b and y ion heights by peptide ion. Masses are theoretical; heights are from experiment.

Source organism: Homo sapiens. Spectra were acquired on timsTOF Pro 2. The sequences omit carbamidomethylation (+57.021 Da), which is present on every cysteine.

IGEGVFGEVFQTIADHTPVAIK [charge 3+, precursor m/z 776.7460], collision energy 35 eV
300.155 → 40 = b3
331.234 → 81 = y3
357.177 → 58 = b4
456.245 → 44 = b5
527.355 → 56 = y5
532.809 → 86 = y10²⁺
583.332 → 100 = y11²⁺
603.314 → 49 = b6
628.403 → 31 = y6
720.896 → 55 = y13²⁺
765.462 → 31 = y7
789.378 → 59 = b8
834.951 → 40 = y15²⁺
863.462 → 92 = y16²⁺
880.489 → 54 = y8
936.996 → 60 = y17²⁺
951.526 → 22 = y9
986.531 → 70 = y18²⁺
1015.041 → 67 = y19²⁺
1035.021 → 52 = b20²⁺
1035.515 → 53 = b10
1064.610 → 35 = y10
1079.563 → 87 = y20²⁺
1108.073 → 66 = y21²⁺
1165.658 → 47 = y11
1293.716 → 8 = y12
1440.785 → 9 = y13
1539.853 → 54 = y14

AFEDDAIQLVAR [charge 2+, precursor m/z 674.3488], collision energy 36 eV
246.156 → 5 = y2
458.309 → 23 = y4
463.182 → 7 = b4
586.367 → 73 = y5
649.246 → 31 = b6
699.451 → 44 = y6
770.488 → 100 = y7
885.515 → 32 = y8
890.389 → 11 = b8
1000.542 → 34 = y9
1129.585 → 40 = y10
1173.579 → 32 = b11

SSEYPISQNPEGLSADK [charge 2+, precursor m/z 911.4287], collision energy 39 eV
564.230 → 85 = b5
719.357 → 100 = y7
930.453 → 58 = y9
1058.511 → 62 = y10
1355.680 → 77 = y13

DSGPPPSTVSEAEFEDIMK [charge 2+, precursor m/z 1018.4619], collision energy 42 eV
278.153 → 10 = y2
357.140 → 85 = b4
454.193 → 52 = b5
506.264 → 43 = y4
551.246 → 47 = b6
638.278 → 78 = b7
739.326 → 57 = b8
782.375 → 45 = y6
838.394 → 82 = b9
925.426 → 24 = b10
982.455 → 100 = y8
1054.469 → 69 = b11
1198.530 → 54 = y10
1297.598 → 53 = y11
1398.646 → 24 = y12
1485.678 → 24 = y13
1582.730 → 64 = y14
1679.783 → 17 = y15